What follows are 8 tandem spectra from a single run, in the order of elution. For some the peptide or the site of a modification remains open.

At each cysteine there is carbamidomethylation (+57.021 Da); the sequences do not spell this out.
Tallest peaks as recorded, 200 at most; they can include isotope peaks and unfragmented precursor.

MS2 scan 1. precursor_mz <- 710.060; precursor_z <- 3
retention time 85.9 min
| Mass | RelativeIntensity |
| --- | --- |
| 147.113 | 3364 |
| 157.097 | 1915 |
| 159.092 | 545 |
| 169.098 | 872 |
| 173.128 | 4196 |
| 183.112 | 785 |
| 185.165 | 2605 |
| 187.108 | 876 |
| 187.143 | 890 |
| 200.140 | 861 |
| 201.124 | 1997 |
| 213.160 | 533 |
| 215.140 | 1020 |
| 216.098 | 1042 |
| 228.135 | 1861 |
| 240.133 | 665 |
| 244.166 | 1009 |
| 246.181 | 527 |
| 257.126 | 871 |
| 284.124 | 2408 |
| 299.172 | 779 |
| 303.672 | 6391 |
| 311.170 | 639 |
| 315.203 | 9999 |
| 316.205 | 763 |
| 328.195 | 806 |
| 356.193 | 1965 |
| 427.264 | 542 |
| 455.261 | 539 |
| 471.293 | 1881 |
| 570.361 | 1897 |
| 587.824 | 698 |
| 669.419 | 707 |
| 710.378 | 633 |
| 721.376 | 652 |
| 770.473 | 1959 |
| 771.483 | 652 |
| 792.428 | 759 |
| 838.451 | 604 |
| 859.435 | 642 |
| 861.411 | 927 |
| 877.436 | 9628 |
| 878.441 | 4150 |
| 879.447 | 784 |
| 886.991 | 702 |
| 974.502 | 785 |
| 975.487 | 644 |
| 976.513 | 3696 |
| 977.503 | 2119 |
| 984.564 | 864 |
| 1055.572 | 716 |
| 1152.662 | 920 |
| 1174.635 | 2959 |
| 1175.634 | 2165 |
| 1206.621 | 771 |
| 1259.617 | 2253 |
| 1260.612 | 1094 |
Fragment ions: y1 at 147.113, b2 at 157.097, internal PA at 169.098, internal VS at 187.108, a3 at 200.140, y2-NH3 at 201.124, b3 at 228.135, internal GAGA at 257.126, internal PAD at 284.124, internal AGAV at 299.172, y3 at 315.203, y3 13C at 316.205, a5 at 328.195, b5 at 356.193, a6 at 427.264, b6 at 455.261, y5 at 471.293, y6 at 570.361, y8 at 770.473, y8 13C at 771.483, b10-H2O at 859.435, b10 at 877.436, b10 13C at 878.441, b10 13C2 at 879.447, y18++ at 886.991, b11 at 976.513, y10 at 984.564, y12 at 1152.662, b14 at 1259.617, b14 13C at 1260.612
Top hit: VGAGAVVVSDVPADVTVVGVPAK with a sodium ion in place of a proton (+21.982 Da); the site is not settled - 90%

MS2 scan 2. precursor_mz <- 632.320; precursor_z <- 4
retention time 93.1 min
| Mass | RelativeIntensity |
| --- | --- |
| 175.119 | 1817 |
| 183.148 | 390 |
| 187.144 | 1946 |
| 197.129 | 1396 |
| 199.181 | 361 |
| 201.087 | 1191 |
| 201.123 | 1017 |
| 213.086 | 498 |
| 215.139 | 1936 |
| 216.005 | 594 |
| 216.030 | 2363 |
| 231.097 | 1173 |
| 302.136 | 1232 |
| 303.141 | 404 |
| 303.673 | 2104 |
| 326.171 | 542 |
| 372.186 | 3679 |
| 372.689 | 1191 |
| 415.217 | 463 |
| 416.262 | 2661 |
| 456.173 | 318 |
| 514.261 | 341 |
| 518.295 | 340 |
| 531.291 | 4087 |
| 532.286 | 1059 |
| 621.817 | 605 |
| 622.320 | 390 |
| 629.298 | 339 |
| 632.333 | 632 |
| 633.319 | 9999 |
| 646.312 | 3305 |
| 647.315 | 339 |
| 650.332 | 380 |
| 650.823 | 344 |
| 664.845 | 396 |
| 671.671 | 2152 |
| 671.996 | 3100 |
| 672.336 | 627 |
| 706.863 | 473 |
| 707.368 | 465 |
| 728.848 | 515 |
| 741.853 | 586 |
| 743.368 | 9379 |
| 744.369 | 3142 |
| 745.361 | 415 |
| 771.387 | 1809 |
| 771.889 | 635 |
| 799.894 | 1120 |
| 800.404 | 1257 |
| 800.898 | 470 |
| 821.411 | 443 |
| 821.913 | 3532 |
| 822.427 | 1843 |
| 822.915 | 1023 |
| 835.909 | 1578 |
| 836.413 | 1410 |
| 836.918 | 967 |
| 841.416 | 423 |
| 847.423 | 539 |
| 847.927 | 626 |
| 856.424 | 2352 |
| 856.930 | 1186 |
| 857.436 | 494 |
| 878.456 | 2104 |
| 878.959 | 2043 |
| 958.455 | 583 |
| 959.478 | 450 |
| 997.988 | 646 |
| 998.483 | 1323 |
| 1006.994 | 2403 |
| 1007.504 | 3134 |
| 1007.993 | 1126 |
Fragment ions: -
Top hit: not identified

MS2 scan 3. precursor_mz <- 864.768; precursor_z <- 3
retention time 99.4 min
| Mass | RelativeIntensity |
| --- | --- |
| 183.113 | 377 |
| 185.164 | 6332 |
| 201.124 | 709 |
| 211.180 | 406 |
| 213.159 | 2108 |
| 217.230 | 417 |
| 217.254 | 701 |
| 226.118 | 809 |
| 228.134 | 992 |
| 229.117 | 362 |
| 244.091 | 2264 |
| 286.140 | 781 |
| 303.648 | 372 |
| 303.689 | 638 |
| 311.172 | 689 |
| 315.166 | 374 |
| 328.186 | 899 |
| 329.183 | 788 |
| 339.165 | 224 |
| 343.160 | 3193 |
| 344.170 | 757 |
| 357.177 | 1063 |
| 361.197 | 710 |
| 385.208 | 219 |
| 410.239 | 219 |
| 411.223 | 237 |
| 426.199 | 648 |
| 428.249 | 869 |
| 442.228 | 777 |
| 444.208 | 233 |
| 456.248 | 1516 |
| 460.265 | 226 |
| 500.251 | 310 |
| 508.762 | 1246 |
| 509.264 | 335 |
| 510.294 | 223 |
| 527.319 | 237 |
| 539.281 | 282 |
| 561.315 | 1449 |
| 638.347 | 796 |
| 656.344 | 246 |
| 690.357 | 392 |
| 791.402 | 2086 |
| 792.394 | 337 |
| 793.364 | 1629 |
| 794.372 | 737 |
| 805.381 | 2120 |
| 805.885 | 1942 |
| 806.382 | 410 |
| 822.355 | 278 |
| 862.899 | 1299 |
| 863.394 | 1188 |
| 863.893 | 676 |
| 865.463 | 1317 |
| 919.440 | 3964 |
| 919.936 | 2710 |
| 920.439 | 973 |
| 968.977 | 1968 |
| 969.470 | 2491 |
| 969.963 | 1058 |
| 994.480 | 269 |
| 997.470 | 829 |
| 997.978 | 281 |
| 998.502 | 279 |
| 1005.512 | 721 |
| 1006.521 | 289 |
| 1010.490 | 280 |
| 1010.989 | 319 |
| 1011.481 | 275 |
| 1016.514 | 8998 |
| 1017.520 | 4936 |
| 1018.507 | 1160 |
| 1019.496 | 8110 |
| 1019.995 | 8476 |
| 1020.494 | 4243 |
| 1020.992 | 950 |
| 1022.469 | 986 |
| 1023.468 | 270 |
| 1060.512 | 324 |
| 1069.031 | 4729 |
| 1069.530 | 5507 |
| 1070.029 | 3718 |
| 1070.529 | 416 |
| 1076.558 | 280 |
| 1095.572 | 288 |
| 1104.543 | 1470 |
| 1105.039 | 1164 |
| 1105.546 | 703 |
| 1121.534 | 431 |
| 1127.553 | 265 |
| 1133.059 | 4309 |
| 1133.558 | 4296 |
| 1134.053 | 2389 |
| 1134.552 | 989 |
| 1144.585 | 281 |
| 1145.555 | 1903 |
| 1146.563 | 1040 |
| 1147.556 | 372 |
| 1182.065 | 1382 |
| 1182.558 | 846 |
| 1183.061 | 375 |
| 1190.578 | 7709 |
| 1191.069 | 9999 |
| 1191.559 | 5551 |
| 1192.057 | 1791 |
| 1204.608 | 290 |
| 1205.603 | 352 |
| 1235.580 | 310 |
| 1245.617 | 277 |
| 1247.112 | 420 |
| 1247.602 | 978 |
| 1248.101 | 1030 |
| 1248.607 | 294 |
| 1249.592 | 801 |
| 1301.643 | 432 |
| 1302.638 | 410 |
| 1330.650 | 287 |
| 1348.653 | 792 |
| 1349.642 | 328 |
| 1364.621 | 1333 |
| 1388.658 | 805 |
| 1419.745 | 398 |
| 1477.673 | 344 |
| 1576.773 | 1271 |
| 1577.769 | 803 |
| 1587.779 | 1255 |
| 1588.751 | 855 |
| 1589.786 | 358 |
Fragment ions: internal VT-H2O at 183.113, a2 at 185.164, internal VT at 201.124, b2 at 213.159, internal PQ at 226.118, internal GAV at 228.134, internal LD at 229.117, internal DGA at 244.091, internal LDG at 286.140, b3 at 328.186, internal GAVT at 329.183, internal DGAV at 343.160, y2-NH3 at 344.170, internal LDGA at 357.177, y2 at 361.197, b4 at 385.208, a5 at 428.249, b5 at 456.248, y3 at 460.265, y8-NH3++ at 500.251, y8++ at 508.762, y8++ 13C at 509.264, y4 at 561.315, b7-H2O at 638.347, y5 at 690.357, y6 at 791.402, y15++ at 862.899, y15++ 13C at 863.394, y15++ 13C2 at 863.893, y16++ at 919.440, y16++ 13C at 919.936, y16++ 13C2 at 920.439, y17++ at 968.977, y8-H2O at 998.502, b10 at 1005.512, b10 13C at 1006.521, y18-H2O++ at 1010.490, y18-H2O++ 13C at 1010.989, y8 at 1016.514, y8 13C at 1017.520, y18++ at 1019.496, y18++ 13C at 1019.995, y18++ 13C2 at 1020.494, y18++ 13C3 at 1020.992, y19-NH3++ at 1060.512, y19++ at 1069.031, y19++ 13C at 1069.530, y19++ 13C2 at 1070.029, y19++ 13C3 at 1070.529, b11 at 1076.558, y20++ at 1104.543, y20++ 13C at 1105.039, y20++ 13C2 at 1105.546, y9-H2O at 1127.553, y21++ at 1133.059, y21++ 13C at 1133.558, y21++ 13C2 at 1134.053, y21++ 13C3 at 1134.552, y9 at 1145.555, y9 13C at 1146.563, y22-NH3++ at 1182.065, y22-NH3++ 13C at 1182.558, y22-NH3++ 13C2 at 1183.061, y22++ at 1190.578, y22++ 13C at 1191.069, b12 at 1204.608, b12 13C at 1205.603, y23++ at 1247.112, y23++ 13C at 1247.602, y23++ 13C2 at 1248.101, y23++ 13C3 at 1248.607, y11 at 1301.643, y11 13C at 1302.638, b14-H2O at 1330.650, b14 at 1348.653, b16 at 1576.773, b16 13C at 1577.769, y14 at 1587.779
Top hit: VLDGAVTVLDAQSGVEPQTETVWR and a sodium ion in place of a proton (+21.982 Da), position not fixed by the fragments - 90%

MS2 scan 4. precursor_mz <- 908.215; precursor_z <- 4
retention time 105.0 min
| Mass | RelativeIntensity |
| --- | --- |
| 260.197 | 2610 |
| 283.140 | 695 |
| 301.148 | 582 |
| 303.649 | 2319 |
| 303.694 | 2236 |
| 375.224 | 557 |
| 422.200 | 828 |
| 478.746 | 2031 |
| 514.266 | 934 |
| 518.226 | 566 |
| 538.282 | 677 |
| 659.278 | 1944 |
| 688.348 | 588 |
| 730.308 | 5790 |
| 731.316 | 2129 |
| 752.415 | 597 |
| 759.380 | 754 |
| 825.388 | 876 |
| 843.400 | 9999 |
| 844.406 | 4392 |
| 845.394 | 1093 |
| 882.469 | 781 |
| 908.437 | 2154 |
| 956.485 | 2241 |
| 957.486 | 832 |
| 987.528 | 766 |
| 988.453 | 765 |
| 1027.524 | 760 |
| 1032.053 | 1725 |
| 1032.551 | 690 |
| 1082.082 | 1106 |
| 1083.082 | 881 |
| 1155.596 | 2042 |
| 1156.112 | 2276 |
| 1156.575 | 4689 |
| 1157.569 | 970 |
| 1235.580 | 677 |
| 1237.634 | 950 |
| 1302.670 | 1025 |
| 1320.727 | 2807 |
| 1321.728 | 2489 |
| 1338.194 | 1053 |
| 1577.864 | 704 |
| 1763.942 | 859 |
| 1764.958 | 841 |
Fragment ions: y2 at 260.197, y3 at 375.224, b8++ at 422.200, b9++ at 478.746, b10++ at 514.266, y4 at 538.282, b6 at 659.278, b7 at 730.308, b7 13C at 731.316, y6 at 752.415, b8-H2O at 825.388, b8 at 843.400, b8 13C at 844.406, y15++ at 882.469, b9 at 956.485, b9 13C at 957.486, y17-NH3++ at 987.528, b10 at 1027.524, y19++ at 1082.082, y20++ at 1155.596, b11 at 1156.575, b11 13C at 1157.569, y11 at 1320.727, y11 13C at 1321.728, y13 at 1577.864, y15 at 1763.942, y15 13C at 1764.958
Top hit: HTAAYDALIAEYFTAQVGEEKPEKLTLTYDLK with an M+1 precursor - 50% / HTAAYDALIAEYFTAQ[+0.9840]VGEEKPEKLTLTYDLK - 35% / other - 15%

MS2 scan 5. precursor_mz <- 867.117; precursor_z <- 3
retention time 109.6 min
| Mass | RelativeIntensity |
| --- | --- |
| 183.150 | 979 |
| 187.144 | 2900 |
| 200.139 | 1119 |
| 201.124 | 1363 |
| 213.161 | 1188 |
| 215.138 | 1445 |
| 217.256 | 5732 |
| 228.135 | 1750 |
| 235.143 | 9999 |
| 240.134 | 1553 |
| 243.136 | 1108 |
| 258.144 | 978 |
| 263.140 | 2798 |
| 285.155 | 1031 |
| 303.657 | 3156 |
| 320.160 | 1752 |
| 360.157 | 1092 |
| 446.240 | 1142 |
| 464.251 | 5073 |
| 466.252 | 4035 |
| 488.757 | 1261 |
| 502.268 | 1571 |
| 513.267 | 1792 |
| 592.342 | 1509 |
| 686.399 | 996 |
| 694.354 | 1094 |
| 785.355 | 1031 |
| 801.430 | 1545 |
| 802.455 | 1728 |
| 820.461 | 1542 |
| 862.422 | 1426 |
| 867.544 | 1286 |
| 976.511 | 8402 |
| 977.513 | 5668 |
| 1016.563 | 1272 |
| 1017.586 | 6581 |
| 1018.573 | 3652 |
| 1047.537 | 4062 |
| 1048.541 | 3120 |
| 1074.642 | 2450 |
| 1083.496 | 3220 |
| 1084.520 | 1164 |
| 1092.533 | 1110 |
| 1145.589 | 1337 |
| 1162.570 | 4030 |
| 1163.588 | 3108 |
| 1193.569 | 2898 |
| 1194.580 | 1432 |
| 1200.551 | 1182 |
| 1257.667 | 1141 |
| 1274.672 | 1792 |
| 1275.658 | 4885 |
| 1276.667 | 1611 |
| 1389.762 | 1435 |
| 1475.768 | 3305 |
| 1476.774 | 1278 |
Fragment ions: internal LN-CO at 200.139, internal LS at 201.124, internal LN at 228.135, a2 at 235.143, b2 at 263.140, internal GLN at 285.155, b3 at 320.160, y4-H2O at 446.240, y4 at 464.251, y9++ at 488.757, internal PTADK at 513.267, y5 at 592.342, b8 at 862.422, y9 at 976.511, y9 13C at 977.513, y10 at 1047.537, y10 13C at 1048.541, y11 at 1162.570, b11-H2O at 1193.569, b11-H2O 13C at 1194.580, y12 at 1275.658, y12 13C at 1276.667, y14 at 1475.768, y14 13C at 1476.774
Top hit: YVGLNLSDYVSIIN[+0.9840]APTADKPYGK - 90%
Backbone bonds with an ion: 10 of 23

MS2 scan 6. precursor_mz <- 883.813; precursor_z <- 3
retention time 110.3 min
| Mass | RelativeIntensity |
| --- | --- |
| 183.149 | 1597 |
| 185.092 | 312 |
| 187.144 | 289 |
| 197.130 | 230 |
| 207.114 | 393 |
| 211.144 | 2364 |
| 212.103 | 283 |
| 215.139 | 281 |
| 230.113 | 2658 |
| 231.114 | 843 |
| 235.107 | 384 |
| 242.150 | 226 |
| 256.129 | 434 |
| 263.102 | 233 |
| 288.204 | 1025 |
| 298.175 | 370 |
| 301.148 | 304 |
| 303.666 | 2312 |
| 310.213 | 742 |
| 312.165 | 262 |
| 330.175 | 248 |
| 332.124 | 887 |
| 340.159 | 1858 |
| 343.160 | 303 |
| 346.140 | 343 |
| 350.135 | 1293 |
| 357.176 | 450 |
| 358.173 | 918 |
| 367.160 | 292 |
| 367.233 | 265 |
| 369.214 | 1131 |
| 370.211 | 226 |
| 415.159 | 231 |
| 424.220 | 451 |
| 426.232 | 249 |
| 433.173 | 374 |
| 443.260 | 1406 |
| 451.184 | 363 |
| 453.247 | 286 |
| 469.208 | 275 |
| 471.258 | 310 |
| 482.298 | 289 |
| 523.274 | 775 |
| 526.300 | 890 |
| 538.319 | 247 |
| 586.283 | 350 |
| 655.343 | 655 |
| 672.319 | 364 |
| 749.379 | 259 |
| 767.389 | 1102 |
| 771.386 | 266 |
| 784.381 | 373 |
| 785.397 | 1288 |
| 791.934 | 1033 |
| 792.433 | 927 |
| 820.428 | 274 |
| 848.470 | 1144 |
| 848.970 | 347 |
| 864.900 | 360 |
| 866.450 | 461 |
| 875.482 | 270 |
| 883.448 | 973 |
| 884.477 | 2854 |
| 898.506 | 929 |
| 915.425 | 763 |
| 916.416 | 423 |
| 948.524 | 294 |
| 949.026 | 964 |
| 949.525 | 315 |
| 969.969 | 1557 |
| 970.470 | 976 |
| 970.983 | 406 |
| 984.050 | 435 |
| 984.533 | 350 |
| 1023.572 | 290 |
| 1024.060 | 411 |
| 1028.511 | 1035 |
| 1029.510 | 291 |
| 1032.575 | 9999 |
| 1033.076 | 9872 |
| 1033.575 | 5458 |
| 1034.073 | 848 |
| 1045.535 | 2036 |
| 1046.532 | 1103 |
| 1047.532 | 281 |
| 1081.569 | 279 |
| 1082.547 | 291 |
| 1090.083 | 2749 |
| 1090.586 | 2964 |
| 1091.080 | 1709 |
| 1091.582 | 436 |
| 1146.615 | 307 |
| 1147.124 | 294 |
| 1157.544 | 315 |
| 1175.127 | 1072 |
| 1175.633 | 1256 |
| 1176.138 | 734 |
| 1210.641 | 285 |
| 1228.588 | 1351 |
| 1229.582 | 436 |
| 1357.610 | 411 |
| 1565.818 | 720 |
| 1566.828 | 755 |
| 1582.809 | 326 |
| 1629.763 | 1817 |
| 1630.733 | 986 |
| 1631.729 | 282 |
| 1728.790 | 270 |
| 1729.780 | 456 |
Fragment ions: internal LP-CO at 183.149, internal LP at 211.144, b3-H2O at 212.103, b3 at 230.113, internal AGI at 242.150, y2 at 288.204, b4 at 301.148, internal VLP at 310.213, a5 at 330.175, b5-H2O at 340.159, internal AGID at 357.176, b5 at 358.173, internal PATV at 369.214, a6 at 443.260, b6-H2O at 453.247, b6 at 471.258, internal PATVL at 482.298, y9++ at 523.274, internal PLVID at 538.319, b7 at 586.283, y14++ at 791.934, y14++ 13C at 792.433, y15++ at 848.470, y15++ 13C at 848.970, y17++ at 948.524, y18++ at 984.050, y19-H2O++ at 1023.572, y19-NH3++ at 1024.060, y9-NH3 at 1028.511, y9-NH3 13C at 1029.510, y19++ at 1032.575, y19++ 13C at 1033.076, y19++ 13C2 at 1033.575, y19++ 13C3 at 1034.073, y9 at 1045.535, y9 13C at 1046.532, y9 13C2 at 1047.532, y20-NH3++ at 1081.569, y20++ at 1090.083, y20++ 13C at 1090.586, y20++ 13C2 at 1091.080, y20++ 13C3 at 1091.582, y21++ at 1146.615, y21++ 13C at 1147.124, y22++ at 1175.127, y22++ 13C at 1175.633, y22++ 13C2 at 1176.138, y23++ at 1210.641, y14-NH3 at 1565.818, y14-NH3 13C at 1566.828
Top hit: TGAAGIDPATVLPLVIDAGTNREELR - 90%
Backbone bonds with an ion: 11 of 25

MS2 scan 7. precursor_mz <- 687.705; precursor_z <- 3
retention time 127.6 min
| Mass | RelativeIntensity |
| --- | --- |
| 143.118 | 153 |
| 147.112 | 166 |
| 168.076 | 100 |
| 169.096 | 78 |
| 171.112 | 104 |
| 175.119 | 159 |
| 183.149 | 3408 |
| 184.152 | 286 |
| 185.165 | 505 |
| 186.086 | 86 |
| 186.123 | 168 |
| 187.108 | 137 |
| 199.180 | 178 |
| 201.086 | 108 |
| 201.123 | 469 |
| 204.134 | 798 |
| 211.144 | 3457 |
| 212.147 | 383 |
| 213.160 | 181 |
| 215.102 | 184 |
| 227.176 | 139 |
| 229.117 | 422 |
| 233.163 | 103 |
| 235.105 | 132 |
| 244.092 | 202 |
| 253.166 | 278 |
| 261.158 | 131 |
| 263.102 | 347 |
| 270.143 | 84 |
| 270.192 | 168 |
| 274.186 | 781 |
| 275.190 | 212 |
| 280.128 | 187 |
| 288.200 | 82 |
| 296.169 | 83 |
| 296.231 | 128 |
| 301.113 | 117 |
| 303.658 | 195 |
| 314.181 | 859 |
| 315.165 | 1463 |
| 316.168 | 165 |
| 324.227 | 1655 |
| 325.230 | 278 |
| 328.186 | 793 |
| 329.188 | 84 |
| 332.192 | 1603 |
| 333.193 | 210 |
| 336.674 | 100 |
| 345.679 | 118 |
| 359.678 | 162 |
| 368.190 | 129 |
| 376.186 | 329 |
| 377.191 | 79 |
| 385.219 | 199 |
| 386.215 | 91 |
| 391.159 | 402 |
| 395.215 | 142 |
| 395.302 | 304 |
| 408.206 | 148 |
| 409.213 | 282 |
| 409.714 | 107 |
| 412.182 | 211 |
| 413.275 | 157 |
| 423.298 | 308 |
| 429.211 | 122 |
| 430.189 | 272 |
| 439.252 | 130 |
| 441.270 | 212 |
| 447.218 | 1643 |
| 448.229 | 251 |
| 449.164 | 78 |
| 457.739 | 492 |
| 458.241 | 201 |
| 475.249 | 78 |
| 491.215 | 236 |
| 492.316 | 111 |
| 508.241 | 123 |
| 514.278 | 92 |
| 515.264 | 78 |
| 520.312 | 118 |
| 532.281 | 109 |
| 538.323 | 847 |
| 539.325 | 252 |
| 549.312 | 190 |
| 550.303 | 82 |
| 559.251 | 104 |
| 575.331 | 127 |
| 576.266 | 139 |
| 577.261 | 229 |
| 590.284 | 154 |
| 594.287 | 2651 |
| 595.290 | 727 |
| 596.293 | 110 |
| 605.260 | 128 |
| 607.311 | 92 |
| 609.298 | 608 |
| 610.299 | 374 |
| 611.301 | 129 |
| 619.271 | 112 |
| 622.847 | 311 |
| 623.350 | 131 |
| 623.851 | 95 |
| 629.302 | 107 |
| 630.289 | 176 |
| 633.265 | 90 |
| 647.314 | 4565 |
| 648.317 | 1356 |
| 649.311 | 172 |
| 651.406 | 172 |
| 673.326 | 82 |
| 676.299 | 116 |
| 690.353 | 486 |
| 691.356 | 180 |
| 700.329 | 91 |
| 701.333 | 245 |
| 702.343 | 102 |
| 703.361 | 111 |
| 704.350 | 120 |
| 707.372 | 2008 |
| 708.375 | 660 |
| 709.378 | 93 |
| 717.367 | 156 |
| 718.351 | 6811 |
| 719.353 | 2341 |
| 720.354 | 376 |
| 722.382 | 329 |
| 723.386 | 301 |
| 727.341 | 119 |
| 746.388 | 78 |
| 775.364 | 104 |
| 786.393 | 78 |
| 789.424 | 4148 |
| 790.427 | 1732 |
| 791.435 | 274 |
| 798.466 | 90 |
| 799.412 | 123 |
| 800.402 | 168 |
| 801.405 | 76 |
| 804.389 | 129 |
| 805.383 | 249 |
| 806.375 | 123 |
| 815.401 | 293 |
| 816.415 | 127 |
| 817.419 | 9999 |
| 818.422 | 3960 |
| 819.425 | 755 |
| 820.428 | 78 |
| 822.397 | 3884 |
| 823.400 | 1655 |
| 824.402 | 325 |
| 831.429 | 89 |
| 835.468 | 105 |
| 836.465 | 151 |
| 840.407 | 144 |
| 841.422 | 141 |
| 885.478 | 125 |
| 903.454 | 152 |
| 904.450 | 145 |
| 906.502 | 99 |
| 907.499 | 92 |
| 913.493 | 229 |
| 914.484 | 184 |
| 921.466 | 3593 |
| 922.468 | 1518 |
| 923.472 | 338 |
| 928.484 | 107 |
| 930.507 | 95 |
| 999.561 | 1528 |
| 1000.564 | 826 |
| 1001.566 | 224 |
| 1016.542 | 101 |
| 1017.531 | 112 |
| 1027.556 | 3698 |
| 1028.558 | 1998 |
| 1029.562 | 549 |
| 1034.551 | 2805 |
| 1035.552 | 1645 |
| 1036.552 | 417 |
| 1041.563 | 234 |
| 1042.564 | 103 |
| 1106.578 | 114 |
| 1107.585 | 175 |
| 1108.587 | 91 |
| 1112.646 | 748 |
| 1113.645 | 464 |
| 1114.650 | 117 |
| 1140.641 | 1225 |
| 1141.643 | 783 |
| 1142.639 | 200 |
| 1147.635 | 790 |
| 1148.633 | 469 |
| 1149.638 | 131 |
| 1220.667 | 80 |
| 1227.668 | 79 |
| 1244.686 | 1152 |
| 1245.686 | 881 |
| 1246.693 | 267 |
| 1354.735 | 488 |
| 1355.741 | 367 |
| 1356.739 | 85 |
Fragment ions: internal AV-CO at 143.118, y1 at 147.112, internal AV at 171.112, internal PL-CO at 183.149, internal PL-CO 13C at 184.152, internal LV-CO at 185.165, internal QG at 186.086, y2-H2O at 186.123, y2-NH3 at 187.108, internal LL-CO at 199.180, internal DI-CO at 201.123, y2 at 204.134, internal PL at 211.144, internal PL 13C at 212.147, internal LV at 213.160, internal VD at 215.102, internal LL at 227.176, internal DI at 229.117, internal IF-CO at 233.163, internal DF-CO at 235.105, internal DQ at 244.092, b2-NH3 at 253.166, internal IF at 261.158, internal DF at 263.102, b2 at 270.192, internal DQG at 301.113, y3-H2O at 314.181, y3-NH3 at 315.165, y3-NH3 13C at 316.168, internal PLL at 324.227, internal PLL 13C at 325.230, internal LVD at 328.186, internal LVD 13C at 329.188, y3 at 332.192, y3 13C at 333.193, y6-NH3++ at 345.679, b6++ at 359.678, b3-NH3 at 368.190, internal DIF at 376.186, internal DIF 13C at 377.191, b3 at 385.219, internal FDQ at 391.159, b7++ at 409.213, b7++ 13C at 409.714, internal VPLL at 423.298, y4-H2O at 429.211, y4-NH3 at 430.189, internal LLVD at 441.270, y4 at 447.218, internal DFDA at 449.164, b8++ at 457.739, b8++ 13C at 458.241, internal DIFD at 491.215, b9++ at 514.278, b4-NH3 at 515.264, internal PLLVD at 538.323, internal PLLVD 13C at 539.325, y5-NH3 at 577.261, y5 at 594.287, y5 13C at 595.290, y5 13C2 at 596.293, y11++ at 622.847, y11++ 13C at 623.350, y11++ 13C2 at 623.851, b5-H2O at 629.302, b5-NH3 at 630.289, b5 at 647.314, b5 13C at 648.317, internal PLLVDI at 651.406, a6 at 690.353, a6 13C at 691.356, y6 at 707.372, y6 13C at 708.375, y6 13C2 at 709.378, b6 at 718.351, b6 13C at 719.353, b6 13C2 at 720.354, a7 at 789.424, a7 13C at 790.427, a7 13C2 at 791.435, b7-H2O at 799.412, y7-H2O at 804.389, b7 at 817.419, b7 13C at 818.422, b7 13C2 at 819.425, b7 13C3 at 820.428, y7 at 822.397, y7 13C at 823.400, y7 13C2 at 824.402, y8-H2O at 903.454, y8-H2O 13C at 904.450, y8 at 921.466, y8 13C at 922.468, y8 13C2 at 923.472, a9 at 999.561, a9 13C at 1000.564, a9 13C2 at 1001.566, y9-H2O at 1016.542, y9-NH3 at 1017.531, b9 at 1027.556, b9 13C at 1028.558, b9 13C2 at 1029.562, y9 at 1034.551, y9 13C at 1035.552, y9 13C2 at 1036.552, a10 at 1112.646, a10 13C at 1113.645, a10 13C2 at 1114.650, b10 at 1140.641, b10 13C at 1141.643, b10 13C2 at 1142.639, y10 at 1147.635, y10 13C at 1148.633, y10 13C2 at 1149.638, y11-NH3 at 1227.668, y11 at 1244.686, y11 13C at 1245.686, y11 13C2 at 1246.693, b12 at 1354.735, b12 13C at 1355.741, b12 13C2 at 1356.739
Top hit: VR[+14.0157]DFDAVPLLVDIFDQGK - 85% / other - 15%
Backbone bonds with an ion: 15 of 17

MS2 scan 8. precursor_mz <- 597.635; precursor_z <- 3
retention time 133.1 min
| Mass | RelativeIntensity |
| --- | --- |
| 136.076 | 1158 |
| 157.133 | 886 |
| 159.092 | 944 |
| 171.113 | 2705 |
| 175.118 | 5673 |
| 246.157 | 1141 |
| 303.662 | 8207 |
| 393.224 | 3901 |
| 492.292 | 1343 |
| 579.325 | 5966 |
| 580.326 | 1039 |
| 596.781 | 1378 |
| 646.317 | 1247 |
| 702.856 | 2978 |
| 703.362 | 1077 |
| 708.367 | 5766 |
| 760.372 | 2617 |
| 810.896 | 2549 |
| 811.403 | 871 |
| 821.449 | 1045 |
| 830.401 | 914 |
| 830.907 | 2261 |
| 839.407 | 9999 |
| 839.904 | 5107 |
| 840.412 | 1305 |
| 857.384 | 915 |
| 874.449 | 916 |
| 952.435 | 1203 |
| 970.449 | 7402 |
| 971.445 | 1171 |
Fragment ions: b2 at 171.113, y1 at 175.118, y2 at 246.157, y3 at 393.224, y4 at 492.292, y5 at 579.325, y5 13C at 580.326, y11++ at 646.317, y12++ at 702.856, y12++ 13C at 703.362, y6 at 708.367, y13++ at 760.372, y14++ at 810.896, y14++ 13C at 811.403, y7 at 821.449, y15-H2O++ at 830.401, y15++ at 839.407, y15++ 13C at 839.904, y15++ 13C2 at 840.412, b9-H2O at 952.435, b9 at 970.449, b9 13C at 971.445
Top hit: LGTDLVFSDIESVFAR with a sodium ion in place of a proton (+21.982 Da) (unlocalised) - 90%

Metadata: Sample species: Streptococcus mutans serotype C. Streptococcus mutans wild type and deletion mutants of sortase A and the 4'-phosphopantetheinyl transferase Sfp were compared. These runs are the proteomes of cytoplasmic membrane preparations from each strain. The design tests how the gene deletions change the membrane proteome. Digestion enzyme: trypsin. Instrument used: Q Exactive HF.